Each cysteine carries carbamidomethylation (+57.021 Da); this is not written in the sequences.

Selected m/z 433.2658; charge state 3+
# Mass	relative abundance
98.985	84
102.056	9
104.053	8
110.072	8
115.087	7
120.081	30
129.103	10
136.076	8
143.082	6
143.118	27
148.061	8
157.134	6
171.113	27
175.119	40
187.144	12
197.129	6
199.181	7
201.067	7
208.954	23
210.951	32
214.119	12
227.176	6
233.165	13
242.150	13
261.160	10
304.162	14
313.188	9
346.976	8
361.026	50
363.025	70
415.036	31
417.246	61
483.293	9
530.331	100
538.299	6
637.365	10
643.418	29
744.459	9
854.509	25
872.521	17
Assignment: VAAALGATLLLER
Estimated probability: 99%
Calculated monoisotopic mass: 1296.7765 Da
Mass error: -0.7 ppm
Share of listed intensity explained: 50%
Cleavages seen: 11 of 12
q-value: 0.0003
Taxon: Enterobacter cloacae
Neutral mass: 1296.776 Da
Stretches of unproven order: V1-A2
Fragment annotation:
| m/z | ion |
|---|---|
| 102.056 | imm. E |
| 115.087 | internal AA-CO |
| 143.082 | internal AA |
| 143.118 | a2 |
| 171.113 | b2 |
| 175.119 | y1 |
| 199.181 | internal LL-CO |
| 214.119 | internal AAA |
| 227.176 | internal LL |
| 242.150 | b3 |
| 304.162 | y2 |
| 313.188 | b4 |
| 417.246 | y3 |
| 483.293 | b6 |
| 530.331 | y4 |
| 637.365 | b8-H2O |
| 643.418 | y5 |
| 744.459 | y6 |
| 854.509 | y8-H2O |
| 872.521 | y8 |

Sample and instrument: The biological source of the sample is Enterobacter cloacae. Digestion was done with trypsin. Instrument of acquisition: Q Exactive Plus. Multiply charged fragments may be listed at their singly charged m/z, since the data were charge-deconvoluted.